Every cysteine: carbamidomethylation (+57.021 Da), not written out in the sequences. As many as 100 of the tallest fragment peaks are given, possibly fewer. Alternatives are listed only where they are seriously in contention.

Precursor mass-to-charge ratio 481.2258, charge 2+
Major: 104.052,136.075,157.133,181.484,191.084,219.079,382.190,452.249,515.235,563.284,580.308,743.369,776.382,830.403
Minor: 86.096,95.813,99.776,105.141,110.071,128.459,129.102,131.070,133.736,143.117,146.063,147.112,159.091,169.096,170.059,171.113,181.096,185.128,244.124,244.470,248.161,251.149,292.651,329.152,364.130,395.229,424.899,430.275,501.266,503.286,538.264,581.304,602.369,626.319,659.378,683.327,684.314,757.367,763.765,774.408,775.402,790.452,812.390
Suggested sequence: MSYQGFTK (99%)
Modified residues: none; Chemical formula: C43H64N10O13S; Calculated mass: 960.4375 Da; Error: -0.5 ppm; Explained intensity: 52%; Source protein: Leucine--tRNA ligase, cytoplasmic (LARS1, Q9P2J5); Location: 334-341; Taxon: Homo sapiens; Cleavage: one end was not made by the enzyme; Order taken from the database: none
Interpreted peaks: 104.052 M immonium; 129.102 y1-18; 136.075 Y immonium; 147.112 y1; 191.084 a2; 219.079 b2; 248.161 y2; 364.130 b3-18; 395.229 y3; 452.249 y4; 563.284 y5-17; 580.308 y5; 743.369 y6; 812.390 y7-18; 830.403 y7

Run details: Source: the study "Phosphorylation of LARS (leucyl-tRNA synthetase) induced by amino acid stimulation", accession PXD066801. The sample was prepared from Homo sapiens. Recorded for this sample: strain: HEK293T; material: cells; genotype: overexpression of FLAG-tagged LARS; extract: anti-FLAG affinity purification, in-gel digest of LARS band. Protein digestion was performed with trypsin. Which instrument? Orbitrap Eclipse.